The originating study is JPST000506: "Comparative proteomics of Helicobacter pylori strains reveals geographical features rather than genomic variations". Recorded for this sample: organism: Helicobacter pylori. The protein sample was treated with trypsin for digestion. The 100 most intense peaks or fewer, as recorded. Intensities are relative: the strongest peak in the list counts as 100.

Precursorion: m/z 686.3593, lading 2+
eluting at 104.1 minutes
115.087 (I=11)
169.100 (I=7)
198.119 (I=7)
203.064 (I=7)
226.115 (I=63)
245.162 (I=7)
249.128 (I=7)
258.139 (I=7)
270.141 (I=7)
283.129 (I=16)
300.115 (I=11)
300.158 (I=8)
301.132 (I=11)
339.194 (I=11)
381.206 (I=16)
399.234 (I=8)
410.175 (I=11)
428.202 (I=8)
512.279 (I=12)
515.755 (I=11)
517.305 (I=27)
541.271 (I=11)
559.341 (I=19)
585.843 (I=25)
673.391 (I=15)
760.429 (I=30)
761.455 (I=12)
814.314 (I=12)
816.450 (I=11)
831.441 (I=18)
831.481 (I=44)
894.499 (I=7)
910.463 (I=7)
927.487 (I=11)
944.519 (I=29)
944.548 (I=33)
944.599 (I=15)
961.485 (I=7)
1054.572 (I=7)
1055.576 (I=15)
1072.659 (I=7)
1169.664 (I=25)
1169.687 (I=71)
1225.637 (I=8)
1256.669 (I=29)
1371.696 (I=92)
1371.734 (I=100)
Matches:
1) N(+0.98)SPQLASRPTATK | fairly confident, 95%
Precursor mass error: -8.3 ppm; Matched intensity: 28%; Bond coverage: 9 of 12; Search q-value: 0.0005
Assigned peaks:
203.064 b2
300.115 b3
410.175 b4-H2O
517.305 y5
541.271 b5
673.391 y6
760.429 y7
831.481 y8
944.548 y9
1055.576 y10-NH3
1169.664 y11
1225.637 b12
1256.669 y12